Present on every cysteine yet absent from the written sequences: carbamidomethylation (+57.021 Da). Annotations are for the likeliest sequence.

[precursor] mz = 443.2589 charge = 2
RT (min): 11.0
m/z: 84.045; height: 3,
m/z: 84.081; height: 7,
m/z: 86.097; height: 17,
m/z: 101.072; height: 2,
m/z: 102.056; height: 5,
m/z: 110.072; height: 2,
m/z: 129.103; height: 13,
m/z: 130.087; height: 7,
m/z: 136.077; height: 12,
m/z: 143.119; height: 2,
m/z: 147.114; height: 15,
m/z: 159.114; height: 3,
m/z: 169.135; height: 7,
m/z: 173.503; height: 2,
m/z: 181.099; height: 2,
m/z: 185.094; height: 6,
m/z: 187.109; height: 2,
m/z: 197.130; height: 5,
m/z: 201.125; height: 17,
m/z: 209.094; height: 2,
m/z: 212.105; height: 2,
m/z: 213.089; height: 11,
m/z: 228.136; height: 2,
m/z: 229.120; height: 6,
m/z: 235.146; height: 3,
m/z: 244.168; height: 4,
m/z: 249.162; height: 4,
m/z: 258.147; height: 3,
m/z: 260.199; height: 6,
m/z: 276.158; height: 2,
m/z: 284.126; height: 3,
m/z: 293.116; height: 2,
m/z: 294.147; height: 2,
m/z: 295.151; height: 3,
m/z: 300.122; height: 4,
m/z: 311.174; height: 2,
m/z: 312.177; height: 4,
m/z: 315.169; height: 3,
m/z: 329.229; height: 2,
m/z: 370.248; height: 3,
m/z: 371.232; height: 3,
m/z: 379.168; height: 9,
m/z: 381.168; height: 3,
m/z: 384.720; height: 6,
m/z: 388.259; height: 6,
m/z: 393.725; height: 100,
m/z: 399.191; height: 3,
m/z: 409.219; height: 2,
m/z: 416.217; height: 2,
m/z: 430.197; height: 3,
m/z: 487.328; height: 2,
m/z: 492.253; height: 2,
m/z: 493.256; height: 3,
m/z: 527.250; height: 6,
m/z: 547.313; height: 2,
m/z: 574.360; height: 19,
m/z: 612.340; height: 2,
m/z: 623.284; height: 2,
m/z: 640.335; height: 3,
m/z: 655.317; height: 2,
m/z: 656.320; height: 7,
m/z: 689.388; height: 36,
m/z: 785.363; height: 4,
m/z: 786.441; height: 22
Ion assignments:
  393.725 y7++
  689.388 y6
  786.441 y7
  574.360 y5
  86.097 imm L/I
  147.114 y1
  129.103 y1-H2O
  213.089 int. PD
  84.081 imm K-NH3
  169.135 a2
  130.087 y1-NH3
  527.250 int. PDSVQ
  185.094 int. PD-CO
  384.720 y7-H2O++
  260.199 y2
  388.259 y3
  197.130 b2
  244.168 y4++
  300.122 int. PDS
  640.335 int. PDSVQL
  371.232 y3-NH3
  430.197 int. DSVQ
  399.191 b4
  84.045 imm Q-NH3
  315.169 int. SVQ
  370.248 y3-H2O
  159.114 int. SV-CO
  487.328 y4
  101.072 imm Q
  294.147 b3-H2O
  228.136 int. VQ
  187.109 int. SV
Candidate: VPDSVQLK
ID confidence: confident
Modified residues: none; Theoretical neutral mass: 884.4967 Da; Error: +7.3 ppm; Cleavages seen: 7 of 7; From protein: Phosphoribosylaminoimidazole carboxylase (ADE2, P21264); Location: 228-235; Taxon: Saccharomyces cerevisiae

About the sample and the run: Organism(s): Saccharomyces cerevisiae. Sample conditions: method: nano C18 LC, Orbitrap Fusion DDA, label-free. The proteins had been digested by trypsin. Fragmentation used: HCD.